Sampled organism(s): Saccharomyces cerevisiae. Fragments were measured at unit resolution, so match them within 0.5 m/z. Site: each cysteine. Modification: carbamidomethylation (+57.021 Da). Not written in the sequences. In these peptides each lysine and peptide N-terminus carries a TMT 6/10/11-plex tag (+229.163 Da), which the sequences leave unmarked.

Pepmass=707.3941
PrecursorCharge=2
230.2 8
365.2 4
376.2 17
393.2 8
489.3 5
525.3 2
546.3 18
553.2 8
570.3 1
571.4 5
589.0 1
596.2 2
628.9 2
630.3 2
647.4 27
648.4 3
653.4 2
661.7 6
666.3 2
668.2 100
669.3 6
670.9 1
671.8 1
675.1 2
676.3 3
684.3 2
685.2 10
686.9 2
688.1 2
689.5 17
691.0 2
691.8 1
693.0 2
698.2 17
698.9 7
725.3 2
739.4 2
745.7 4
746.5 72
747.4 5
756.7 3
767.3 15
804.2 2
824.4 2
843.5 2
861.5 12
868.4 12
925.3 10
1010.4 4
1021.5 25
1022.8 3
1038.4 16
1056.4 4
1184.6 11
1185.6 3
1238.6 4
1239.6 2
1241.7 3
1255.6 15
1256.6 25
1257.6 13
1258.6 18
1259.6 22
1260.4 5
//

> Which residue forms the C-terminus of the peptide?
Lysine (K).

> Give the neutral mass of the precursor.
Take the m/z, subtract 1.00728, multiply what remains by 2, and you get 1412.774 Da.

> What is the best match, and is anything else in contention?
YCDVTGLK [99%]

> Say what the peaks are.
376.2 is y1, 489.3 is y2, 546.3 is y3, 647.4 is y4, 746.5 is y5, 861.5 is y6, 1021.5 is y7, 393.2 is b1, 553.2 is b2, 668.2 is b3, 767.3 is b4, 868.4 is b5, 925.3 is b6, 1038.4 is b7, 843.5 is y6-H2O, 365.2 is a1, 525.3 is a2, 1010.4 is a7, 698.2 is precursor-H2O²⁺, 648.4 is y4 isotope, 669.3 is b3 isotope, 747.4 is y5 isotope